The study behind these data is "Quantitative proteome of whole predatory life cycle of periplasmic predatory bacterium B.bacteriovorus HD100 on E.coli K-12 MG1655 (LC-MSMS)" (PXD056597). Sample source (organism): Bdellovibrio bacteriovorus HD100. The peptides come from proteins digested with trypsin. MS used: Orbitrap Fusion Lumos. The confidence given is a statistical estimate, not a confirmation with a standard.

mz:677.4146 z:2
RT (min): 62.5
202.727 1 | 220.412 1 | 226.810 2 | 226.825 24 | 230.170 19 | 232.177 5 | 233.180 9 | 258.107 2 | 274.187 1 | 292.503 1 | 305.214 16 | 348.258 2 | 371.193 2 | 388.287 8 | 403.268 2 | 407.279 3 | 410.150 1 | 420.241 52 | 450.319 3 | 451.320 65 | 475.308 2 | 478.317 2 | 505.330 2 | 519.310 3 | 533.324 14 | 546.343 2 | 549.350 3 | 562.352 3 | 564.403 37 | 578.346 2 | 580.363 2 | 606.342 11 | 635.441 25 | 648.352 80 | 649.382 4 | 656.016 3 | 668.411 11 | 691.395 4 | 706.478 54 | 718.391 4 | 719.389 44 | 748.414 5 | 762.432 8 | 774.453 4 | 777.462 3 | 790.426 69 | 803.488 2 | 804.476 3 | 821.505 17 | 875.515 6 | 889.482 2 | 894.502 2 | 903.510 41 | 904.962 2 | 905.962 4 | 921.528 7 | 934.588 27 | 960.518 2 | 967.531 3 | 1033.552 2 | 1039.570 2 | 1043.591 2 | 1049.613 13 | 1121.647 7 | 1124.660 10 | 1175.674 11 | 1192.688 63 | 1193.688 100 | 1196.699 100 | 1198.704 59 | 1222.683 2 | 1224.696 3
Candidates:
  [TMTpro]-DLDAAIK[TMTpro], 80%
  [TMTpro]-DLDAALK[TMTpro], 15%
These differ only by I and L, which have the same mass.
Measured neutral mass: 1352.815 Da
Interpreted peaks (first sequence):
451.320 y1
564.403 y2
635.441 y3
706.478 y4
821.505 y5
934.588 y6
420.241 b1
533.324 b2
648.352 b3
719.389 b4
790.426 b5
903.510 b6
803.488 y5-H2O
804.476 y5-NH3
505.330 a2
691.395 a4
762.432 a5
875.515 a6
668.411 precursor-H2O²⁺
258.107 internal DAA
371.193 internal LDAA
305.214 whole tag